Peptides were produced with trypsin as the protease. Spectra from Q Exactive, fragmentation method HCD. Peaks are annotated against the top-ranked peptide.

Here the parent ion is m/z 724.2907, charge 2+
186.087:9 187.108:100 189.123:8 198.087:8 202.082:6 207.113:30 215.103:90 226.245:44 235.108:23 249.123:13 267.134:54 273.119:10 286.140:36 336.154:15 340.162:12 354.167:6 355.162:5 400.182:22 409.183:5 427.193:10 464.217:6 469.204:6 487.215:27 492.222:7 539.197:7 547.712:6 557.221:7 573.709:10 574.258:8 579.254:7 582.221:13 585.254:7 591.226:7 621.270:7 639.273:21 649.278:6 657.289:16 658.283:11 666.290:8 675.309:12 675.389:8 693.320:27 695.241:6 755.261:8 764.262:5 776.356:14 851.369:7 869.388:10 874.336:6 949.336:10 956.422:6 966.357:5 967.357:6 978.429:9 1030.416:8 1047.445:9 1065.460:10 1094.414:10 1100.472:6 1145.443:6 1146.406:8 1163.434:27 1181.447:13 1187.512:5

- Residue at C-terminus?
  The residue is threonine (T).

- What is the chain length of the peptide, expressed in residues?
  Its length is 13 residues.

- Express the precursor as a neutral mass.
  1446.567 Da, obtained as 2 × (m/z − 1.00728).

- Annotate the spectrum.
  int(AN) 186.087, a2 187.108, int(NS) 202.082, int(SF-CO) 207.113, b2 215.103, int(SF) 235.108, y2-H2O 249.123, y2 267.134, int(ANS) 273.119, b3 286.140, y3-H2O 336.154, int(PNQ) 340.162, y3 354.167, b4 400.182, int(PNQS) 427.193, y4-H2O 464.217, b5-H2O 469.204, b5 487.215, b6-NH3 557.221, int(PNQSF) 574.258, b7-H3PO4 657.289, y6 693.320, b7 755.261, y7-H3PO4 776.356, y7 874.336, b9-NH3 949.336, b9 966.357, b9 iso1 967.357, b10 1094.414, b11-H2O 1163.434, b11 1181.447

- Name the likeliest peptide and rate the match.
  DVANSST(ph)PNQSFT
P(correct): 85%
Other contenders: DVANSS(ph)TPNQSFT - 10%

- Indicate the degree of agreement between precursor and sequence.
  The error is +0.3 ppm, given a calculated m/z of 724.2905.

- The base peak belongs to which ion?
  m/z 187.108 = a2; the first 2 residues (DV), charge 1+, minus CO.

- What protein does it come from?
  Protein LIGHT-DEPENDENT SHORT HYPOCOTYLS 9 (LSH9, Q9SN52), residues 179 to 191; the same sequence is also encoded elsewhere (other genes: 1).

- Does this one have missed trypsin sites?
  Missed sites: 0.